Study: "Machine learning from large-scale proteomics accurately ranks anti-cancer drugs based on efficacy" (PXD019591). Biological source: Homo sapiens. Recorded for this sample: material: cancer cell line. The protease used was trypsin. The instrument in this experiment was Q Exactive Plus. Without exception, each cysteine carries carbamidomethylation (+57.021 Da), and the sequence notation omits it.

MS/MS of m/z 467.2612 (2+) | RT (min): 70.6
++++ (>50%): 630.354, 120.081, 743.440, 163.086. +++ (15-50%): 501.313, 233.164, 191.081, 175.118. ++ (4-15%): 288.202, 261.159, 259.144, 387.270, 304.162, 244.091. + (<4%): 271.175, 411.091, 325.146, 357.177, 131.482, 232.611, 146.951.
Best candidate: (+43.01)-FLNVIER - 85%
PTMs: carbamylation on the N-terminus | Calculated mass: 932.5080 Da | Mass error: -0.1 ppm | Explained intensity: 74% | Backbone bonds with an ion: 4 of 6 | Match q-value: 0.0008 | Species: Homo sapiens | Residues whose order the peaks leave open: N3-I5
Peak labels: 120.081 Imm-F, 163.086 a1, 175.118 y1, 191.081 b1, 304.162 b2, 630.354 b5, 743.440 y6